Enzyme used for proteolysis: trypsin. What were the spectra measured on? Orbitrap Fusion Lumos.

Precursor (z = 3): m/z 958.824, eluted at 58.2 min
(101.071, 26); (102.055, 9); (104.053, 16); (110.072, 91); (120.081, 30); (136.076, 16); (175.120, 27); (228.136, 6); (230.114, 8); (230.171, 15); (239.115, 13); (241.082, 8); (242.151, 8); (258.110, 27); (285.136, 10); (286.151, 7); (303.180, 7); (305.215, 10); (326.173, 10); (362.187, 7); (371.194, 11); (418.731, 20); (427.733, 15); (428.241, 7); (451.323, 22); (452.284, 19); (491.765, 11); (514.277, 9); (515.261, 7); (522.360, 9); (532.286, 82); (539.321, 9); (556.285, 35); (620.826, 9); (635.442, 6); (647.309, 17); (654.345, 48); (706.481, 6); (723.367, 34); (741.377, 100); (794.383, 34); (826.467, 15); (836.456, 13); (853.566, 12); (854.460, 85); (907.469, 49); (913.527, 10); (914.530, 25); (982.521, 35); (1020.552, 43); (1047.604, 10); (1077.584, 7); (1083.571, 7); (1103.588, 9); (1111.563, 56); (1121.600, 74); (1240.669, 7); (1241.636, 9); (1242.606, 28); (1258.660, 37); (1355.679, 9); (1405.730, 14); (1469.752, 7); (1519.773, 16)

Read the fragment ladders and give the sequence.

The precursor, m/z 958.824 with charge state 3+, has neutral mass 2873.450 Da.

Starting from water plus a proton (19.018), the y series reads from the C-terminus:
y1 175.120: +156.102 = R
y2 303.180: +128.060 = Q
y4 532.286: +229.106 = maybe Q + T; order not shown
y5 647.309: +115.023 = D
y6 794.383: +147.074 = F
y7 907.469: +113.086 = L/I
y8 1020.552: +113.083 = L/I
y9 1121.600: +101.048 = T
y10 1258.660: +137.060 = H
y11 1405.730: +147.070 = F
y12 1519.773: +114.043 = N
How far from the last y ion to MH+? 1354.68 = a gap (residues unknown)

The b ions, taken from the N-terminus, build up from a proton (1.007):
b1 452.284: +451.277 = F with the terminal +304.21
b2 539.321: +87.037 = S
b3 654.345: +115.024 = D
b4 741.377: +87.032 = S
b5 854.460: +113.083 = L/I
b6 982.521: +128.061 = Q
b7 1111.563: +129.042 = E
b8 1242.606: +131.043 = M
b9 1355.679: +113.073 = L/I

Sequence with mass gaps: [TMTpro]-FSDSLQEMLNFHTLLFD[gap 229.106]QR. Leu and Ile weigh the same, so both are written L.

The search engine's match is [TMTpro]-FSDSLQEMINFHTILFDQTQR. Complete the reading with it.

229.106 Da is QT, whose residues add up to 229.106.
The whole peptide comes to 2873.434 Da, against 2873.450 measured.

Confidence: 99%
Labelled peaks:
* 175.120 = y(1)
* 303.180 = y(2)
* 532.286 = y(4)
* 647.309 = y(5)
* 794.383 = y(6)
* 907.469 = y(7)
* 1020.552 = y(8)
* 1121.600 = y(9)
* 1258.660 = y(10)
* 1405.730 = y(11)
* 1519.773 = y(12)
* 452.284 = b(1)
* 539.321 = b(2)
* 654.345 = b(3)
* 741.377 = b(4)
* 854.460 = b(5)
* 982.521 = b(6)
* 1111.563 = b(7)
* 1242.606 = b(8)
* 1355.679 = b(9)
* 286.151 = y(2)-NH3
* 514.277 = y(4)-H2O
* 515.261 = y(4)-NH3
* 1103.588 = y(9)-H2O
* 1241.636 = y(10)-NH3
* 620.826 = y(10)-H2O^2+
* 723.367 = b(4)-H2O
* 836.456 = b(5)-H2O
* 826.467 = a(5)
* 1083.571 = a(7)
* 228.136 = IN internal
* 230.114 = QT internal
* 239.115 = HT internal
* 242.151 = LQ internal
* 258.110 = QE internal
* 285.136 = FH internal
* 371.194 = LQE internal
* 101.071 = immonium Q
* 102.055 = immonium E
* 104.053 = immonium M
* 110.072 = immonium H
* 120.081 = immonium F
* 305.215 = cleaved tag